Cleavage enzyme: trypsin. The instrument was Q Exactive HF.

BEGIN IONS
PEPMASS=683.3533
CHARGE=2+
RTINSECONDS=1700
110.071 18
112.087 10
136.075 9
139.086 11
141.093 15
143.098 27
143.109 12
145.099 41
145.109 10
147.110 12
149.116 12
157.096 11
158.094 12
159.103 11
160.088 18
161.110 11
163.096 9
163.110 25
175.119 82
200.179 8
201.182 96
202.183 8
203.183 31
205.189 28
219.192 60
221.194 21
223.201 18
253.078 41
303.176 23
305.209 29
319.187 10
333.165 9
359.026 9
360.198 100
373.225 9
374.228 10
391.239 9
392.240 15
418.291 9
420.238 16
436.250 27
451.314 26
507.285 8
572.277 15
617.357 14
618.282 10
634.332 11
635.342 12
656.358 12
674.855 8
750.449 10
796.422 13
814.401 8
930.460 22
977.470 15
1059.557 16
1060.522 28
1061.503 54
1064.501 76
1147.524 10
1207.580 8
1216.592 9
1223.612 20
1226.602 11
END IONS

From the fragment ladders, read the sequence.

Precursor m/z 683.3533, charge 2+, neutral mass 1364.692 Da.

Starting from water plus a proton (19.018), the y series reads from the C-terminus:
y1 175.119: +156.101 = R
y2 303.176: +128.057 = Q
y? 618.282: +315.106 = maybe E + W; order not shown
y? 930.460: +312.178 = an unresolved gap
What remains between the final y ion and the whole peptide (MH+)? 435.24 = M with the terminal +304.21

b series, N-terminal end first, starting from the mass of a proton (1.007):
b1 436.250: +435.243 = M with the terminal +304.21
b2 507.285: +71.035 = A
b3 635.342: +128.057 = Q

b 635.342 plus y 618.282 differs from the neutral mass plus two protons by 113.08 = L/I

These steps get as far as [+304.2054]-MAQL[315.106 Da]QR, leaving the gaps open. L stands for leucine or isoleucine, which have the same mass.

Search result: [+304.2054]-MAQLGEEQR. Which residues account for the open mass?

Gap 315.106 -> GEE (315.107)
Peptide mass: 1364.703 Da (calculated).

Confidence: 99%
Fragment matches: {"175.119": "y1+", "305.209": "intact tag", "436.250": "b1+", "303.176": "y2+", "930.460": "y8+", "635.342": "b3+", "158.094": "y1-NH3+", "618.282": "y5+", "112.087": "immonium R-NH3", "507.285": "b2+"}